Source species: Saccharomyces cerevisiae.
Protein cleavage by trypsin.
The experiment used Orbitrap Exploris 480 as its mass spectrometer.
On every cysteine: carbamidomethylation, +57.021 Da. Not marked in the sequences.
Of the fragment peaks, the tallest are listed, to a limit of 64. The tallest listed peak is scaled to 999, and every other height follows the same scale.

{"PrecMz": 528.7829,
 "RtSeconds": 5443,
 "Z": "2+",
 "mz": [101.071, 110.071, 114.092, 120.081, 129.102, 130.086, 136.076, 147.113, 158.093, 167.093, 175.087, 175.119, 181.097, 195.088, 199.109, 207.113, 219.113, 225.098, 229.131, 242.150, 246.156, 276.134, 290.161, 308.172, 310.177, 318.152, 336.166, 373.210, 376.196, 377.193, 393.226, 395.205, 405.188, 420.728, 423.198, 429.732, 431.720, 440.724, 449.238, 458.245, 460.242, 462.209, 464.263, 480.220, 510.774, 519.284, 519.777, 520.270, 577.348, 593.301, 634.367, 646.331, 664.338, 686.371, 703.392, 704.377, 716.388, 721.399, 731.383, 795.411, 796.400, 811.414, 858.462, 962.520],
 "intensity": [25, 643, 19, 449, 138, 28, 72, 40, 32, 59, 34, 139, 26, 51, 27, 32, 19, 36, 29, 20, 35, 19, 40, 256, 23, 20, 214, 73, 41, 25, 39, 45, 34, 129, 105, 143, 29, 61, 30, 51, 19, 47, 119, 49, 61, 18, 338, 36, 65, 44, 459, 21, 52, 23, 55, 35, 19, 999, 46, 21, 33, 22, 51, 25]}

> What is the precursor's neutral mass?
1055.551 Da, obtained as 2 × (m/z − 1.00728).

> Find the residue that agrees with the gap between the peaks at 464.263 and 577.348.
gap=113.085; residue=leucine or isoleucine (L/I); residue mass=113.084

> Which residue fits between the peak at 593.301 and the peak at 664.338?
Gap 71.037: alanine (A), residue mass 71.037.

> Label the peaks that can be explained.
175.119 is y_1+, 246.156 is y_2+, 393.226 is y_3+, 464.263 is y_4+, 577.348 is y_5+, 634.367 is y_6+, 721.399 is y_7+, 858.462 is y_8+, 429.732 is y_8++, 458.245 is y_9++, 199.109 is b_2+, 336.166 is b_3+, 423.198 is b_4+, 480.220 is b_5+, 593.301 is b_6+, 664.338 is b_7+, 811.414 is b_8+, 158.093 is y_1-NH3+, 229.131 is y_2-NH3+, 376.196 is y_3-NH3+, 703.392 is y_7-H2O+, 704.377 is y_7-NH3+, 420.728 is y_8-H2O++, 449.238 is y_9-H2O++, 181.097 is b_2-H2O+, 318.152 is b_3-H2O+, 405.188 is b_4-H2O+, 462.209 is b_5-H2O+, 646.331 is b_7-H2O+, 114.092 is a_1+, 308.172 is a_3+, 395.205 is a_4+, 519.777 is precursor-H2O++, 520.270 is precursor-NH3++, 167.093 is int(GH-CO), 195.088 is int(GH), 219.113 is int(AF), 225.098 is int(HS), 242.150 is int(GLA), 110.071 is immonium H, 120.081 is immonium F

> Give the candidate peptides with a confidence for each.
[Formyl]-IGHSGLAFAR
Reliability: 0.90

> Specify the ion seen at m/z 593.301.
m/z 593.301, ion b_6+, the first 6 residues (IGHSGL), charge 1+.

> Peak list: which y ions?
y1, y2, y3, y4, y5, y6, y7, y8 and y9.

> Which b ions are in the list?
b2, b3, b4, b5, b6, b7 and b8.

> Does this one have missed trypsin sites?
No, none.